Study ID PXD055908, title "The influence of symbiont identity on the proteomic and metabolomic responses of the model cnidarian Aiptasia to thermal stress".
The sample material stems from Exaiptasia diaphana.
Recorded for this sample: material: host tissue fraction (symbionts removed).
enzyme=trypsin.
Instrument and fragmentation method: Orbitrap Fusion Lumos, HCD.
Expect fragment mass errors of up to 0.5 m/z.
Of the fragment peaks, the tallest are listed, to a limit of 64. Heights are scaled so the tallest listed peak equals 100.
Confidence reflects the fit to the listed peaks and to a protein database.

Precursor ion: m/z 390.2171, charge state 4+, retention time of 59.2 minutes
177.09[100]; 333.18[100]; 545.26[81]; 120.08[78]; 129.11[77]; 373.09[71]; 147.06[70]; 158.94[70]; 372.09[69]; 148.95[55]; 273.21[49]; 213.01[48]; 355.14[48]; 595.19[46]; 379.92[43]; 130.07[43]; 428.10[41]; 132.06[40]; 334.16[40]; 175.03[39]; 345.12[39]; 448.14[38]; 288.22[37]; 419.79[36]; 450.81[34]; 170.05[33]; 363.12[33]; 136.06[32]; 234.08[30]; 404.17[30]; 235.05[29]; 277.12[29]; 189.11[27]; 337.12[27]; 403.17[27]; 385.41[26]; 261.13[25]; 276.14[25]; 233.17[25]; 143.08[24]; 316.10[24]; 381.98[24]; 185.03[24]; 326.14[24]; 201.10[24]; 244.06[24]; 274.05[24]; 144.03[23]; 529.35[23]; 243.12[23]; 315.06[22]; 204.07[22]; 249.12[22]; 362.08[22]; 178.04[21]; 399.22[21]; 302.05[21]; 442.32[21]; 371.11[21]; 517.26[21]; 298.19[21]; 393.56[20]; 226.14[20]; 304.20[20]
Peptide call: FKKPD(cam)INLPDWK, about even, 50% or (cam)-FKKPDINLPDWK, less likely, 35%
Localization is not certain.
Protein: PDZ domain-containing protein (A0A913X8C2)
Assigned peaks for the leading candidate:
177.09[100] none; 333.18[100] y(2); 545.26[81] y(4); 120.08[78] immonium F; 129.11[77] y(1)-H2O; 373.09[71] none; 147.06[70] y(1); 158.94[70] immonium W; 372.09[69] none; 148.95[55] none; 273.21[49] none; 213.01[48] none; 355.14[48] none; 595.19[46] none; 379.92[43] none; 130.07[43] none; 428.10[41] none; 132.06[40] none; 334.16[40] none; 175.03[39] none; 345.12[39] none; 448.14[38] y(3); 288.22[37] none; 419.79[36] none; 450.81[34] b(7)++; 170.05[33] none; 363.12[33] none; 136.06[32] none; 234.08[30] none; 404.17[30] b(3); 235.05[29] none; 277.12[29] none; 189.11[27] none; 337.12[27] b(5)++; 403.17[27] none; 385.41[26] none; 261.13[25] none; 276.14[25] b(2); 233.17[25] none; 143.08[24] none; 316.10[24] y(2)-NH3; 381.98[24] none; 185.03[24] none; 326.14[24] none; 201.10[24] none; 244.06[24] none; 274.05[24] none; 144.03[23] none; 529.35[23] y(8)++; 243.12[23] none; 315.06[22] none; 204.07[22] none; 249.12[22] none; 362.08[22] none; 178.04[21] none; 399.22[21] none; 302.05[21] none; 442.32[21] none; 371.11[21] none; 517.26[21] none; 298.19[21] none; 393.56[20] none; 226.14[20] none; 304.20[20] none